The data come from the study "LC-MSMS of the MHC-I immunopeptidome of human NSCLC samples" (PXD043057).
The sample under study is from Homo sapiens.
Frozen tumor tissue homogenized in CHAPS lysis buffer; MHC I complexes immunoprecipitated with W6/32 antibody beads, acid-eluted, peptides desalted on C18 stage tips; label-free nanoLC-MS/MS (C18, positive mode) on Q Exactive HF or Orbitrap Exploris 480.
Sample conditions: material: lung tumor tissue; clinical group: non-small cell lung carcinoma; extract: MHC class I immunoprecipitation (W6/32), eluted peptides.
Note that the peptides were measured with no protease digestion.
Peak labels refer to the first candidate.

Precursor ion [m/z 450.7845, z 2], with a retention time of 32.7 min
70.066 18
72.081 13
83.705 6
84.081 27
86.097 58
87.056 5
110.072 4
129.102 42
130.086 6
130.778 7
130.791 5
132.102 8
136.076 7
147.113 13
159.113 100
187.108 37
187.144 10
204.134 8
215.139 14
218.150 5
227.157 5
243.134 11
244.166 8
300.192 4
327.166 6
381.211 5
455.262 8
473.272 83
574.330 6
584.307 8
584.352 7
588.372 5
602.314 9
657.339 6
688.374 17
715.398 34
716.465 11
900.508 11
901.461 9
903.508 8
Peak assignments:
147.11	y1
204.13	y2
244.17	y5(2+)
588.37	y6
584.35	b6
130.09	y1-NH3
187.11	y2-NH3
300.19	y3-NH3
129.10	a2
72.08	Imm-V
84.08	Imm-K-NH3
86.10	Imm-L/I
Interpretation: GVRTGIIGK
Probability correct: 99%
Modifications: none; Calculated monoisotopic mass: 899.5553 Da; Matched intensity: 35%; Bond coverage: 5 of 8; Neutral mass: 899.554 Da